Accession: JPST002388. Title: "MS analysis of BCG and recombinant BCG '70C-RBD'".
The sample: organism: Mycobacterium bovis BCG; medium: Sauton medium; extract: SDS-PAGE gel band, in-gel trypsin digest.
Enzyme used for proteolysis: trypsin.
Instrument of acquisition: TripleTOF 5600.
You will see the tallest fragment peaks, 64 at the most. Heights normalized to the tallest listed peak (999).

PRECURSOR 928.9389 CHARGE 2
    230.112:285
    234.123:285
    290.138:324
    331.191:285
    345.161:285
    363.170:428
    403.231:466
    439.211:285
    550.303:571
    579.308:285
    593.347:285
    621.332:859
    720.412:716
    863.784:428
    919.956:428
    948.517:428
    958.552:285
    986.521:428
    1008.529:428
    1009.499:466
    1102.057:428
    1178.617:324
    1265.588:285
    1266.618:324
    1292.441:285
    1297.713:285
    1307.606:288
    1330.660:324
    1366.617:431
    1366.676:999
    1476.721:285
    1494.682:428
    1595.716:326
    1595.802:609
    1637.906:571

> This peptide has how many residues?
16 amino acid residues.

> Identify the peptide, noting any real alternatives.
NFTQTSDDEVVAFLDR - 0.99

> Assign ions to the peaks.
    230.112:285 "TQ internal"
    234.123:285 "a2"
    290.138:324 "?"
    331.191:285 "?"
    345.161:285 "b3-H2O"
    363.170:428 "b3"
    403.231:466 "y3"
    439.211:285 "?"
    550.303:571 "y4"
    579.308:285 "?"
    593.347:285 "?"
    621.332:859 "y5"
    720.412:716 "y6"
    863.784:428 "?"
    919.956:428 "?"
    948.517:428 "y8"
    958.552:285 "?"
    986.521:428 "?"
    1008.529:428 "?"
    1009.499:466 "?"
    1102.057:428 "?"
    1178.617:324 "?"
    1265.588:285 "y11"
    1266.618:324 "?"
    1292.441:285 "?"
    1297.713:285 "?"
    1307.606:288 "?"
    1330.660:324 "?"
    1366.617:431 "?"
    1366.676:999 "y12"
    1476.721:285 "y13-H2O"
    1494.682:428 "y13"
    1595.716:326 "?"
    1595.802:609 "?"
    1637.906:571 "?"

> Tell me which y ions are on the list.
y3, y4, y5, y6, y8, y11, y12 and y13.

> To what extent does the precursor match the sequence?
The mass error is +2.4 ppm, as the calculated m/z is 928.9367.

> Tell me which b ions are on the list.
b3.

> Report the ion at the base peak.
The peak at m/z 1366.676 is y12: the last 12 residues (TSDDEVVAFLDR), charge 1+.